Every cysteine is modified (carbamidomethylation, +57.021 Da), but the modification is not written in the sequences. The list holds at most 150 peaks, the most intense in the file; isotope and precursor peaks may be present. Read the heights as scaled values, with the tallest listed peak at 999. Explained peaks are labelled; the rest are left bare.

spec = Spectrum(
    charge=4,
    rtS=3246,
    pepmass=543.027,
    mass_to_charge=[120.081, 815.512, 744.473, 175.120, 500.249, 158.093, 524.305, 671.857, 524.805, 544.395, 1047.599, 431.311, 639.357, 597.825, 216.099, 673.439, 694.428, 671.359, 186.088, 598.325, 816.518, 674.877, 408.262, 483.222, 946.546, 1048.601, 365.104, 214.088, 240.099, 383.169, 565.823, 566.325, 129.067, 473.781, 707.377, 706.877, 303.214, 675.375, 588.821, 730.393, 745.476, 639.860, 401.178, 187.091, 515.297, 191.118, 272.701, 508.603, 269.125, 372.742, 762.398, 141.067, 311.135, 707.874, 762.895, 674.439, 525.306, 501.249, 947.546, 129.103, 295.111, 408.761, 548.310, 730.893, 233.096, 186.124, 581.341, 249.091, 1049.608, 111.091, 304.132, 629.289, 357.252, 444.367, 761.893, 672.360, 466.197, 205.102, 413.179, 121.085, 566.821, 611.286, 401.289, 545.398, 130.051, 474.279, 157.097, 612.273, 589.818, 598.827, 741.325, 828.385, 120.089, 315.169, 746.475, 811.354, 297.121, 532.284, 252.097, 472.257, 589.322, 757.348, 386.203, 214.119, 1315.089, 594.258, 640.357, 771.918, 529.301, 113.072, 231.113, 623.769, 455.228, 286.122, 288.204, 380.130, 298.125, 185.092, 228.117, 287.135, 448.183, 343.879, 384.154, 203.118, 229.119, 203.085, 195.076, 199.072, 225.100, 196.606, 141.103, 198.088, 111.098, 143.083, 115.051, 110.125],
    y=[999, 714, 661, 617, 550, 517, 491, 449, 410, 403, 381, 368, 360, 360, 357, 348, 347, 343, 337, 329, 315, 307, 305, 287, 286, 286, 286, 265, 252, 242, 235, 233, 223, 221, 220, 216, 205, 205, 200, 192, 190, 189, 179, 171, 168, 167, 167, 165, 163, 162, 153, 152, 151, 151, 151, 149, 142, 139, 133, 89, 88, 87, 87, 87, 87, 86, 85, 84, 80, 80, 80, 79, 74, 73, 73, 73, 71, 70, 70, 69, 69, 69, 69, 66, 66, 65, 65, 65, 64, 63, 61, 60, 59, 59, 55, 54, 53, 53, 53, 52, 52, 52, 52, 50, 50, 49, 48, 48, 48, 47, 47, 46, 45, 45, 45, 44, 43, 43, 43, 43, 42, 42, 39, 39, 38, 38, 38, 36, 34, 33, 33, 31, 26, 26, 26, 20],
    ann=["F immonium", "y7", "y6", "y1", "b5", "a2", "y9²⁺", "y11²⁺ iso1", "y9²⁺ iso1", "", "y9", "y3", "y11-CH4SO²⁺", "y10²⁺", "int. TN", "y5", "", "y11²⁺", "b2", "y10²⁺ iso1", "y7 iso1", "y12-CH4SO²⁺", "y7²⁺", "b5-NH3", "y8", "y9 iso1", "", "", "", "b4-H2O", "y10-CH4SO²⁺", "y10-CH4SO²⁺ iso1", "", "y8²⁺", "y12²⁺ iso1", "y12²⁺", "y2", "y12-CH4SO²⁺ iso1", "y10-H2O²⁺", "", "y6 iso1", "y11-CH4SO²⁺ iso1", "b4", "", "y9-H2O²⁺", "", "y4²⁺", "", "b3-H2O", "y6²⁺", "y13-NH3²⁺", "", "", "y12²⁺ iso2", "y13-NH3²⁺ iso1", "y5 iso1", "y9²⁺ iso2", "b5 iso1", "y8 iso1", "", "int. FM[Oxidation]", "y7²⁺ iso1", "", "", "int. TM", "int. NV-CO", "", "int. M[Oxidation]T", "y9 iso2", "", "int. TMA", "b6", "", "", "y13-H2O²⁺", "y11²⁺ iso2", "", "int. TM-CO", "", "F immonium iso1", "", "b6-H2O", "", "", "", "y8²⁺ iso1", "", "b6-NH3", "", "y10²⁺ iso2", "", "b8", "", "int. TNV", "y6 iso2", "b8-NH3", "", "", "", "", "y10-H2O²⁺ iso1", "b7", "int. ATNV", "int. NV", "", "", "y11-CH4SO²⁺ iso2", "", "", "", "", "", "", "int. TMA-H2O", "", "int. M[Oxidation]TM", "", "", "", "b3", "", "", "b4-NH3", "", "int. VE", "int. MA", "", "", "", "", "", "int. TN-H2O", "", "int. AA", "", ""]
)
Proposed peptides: {"NATNVEQAFM[Oxidation]TMAAEIKKR": "confident"}
Chemical formula: C91H153N27O30S2
Calculated monoisotopic mass: 2168.0718 Da
Backbone bonds with an ion: 17 of 18
Taxon: Homo sapiens
Stretches of unproven order: N1-A2

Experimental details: The analysed material came from Homo sapiens. The digestion used trypsin. Note that fragmentation was by HCD.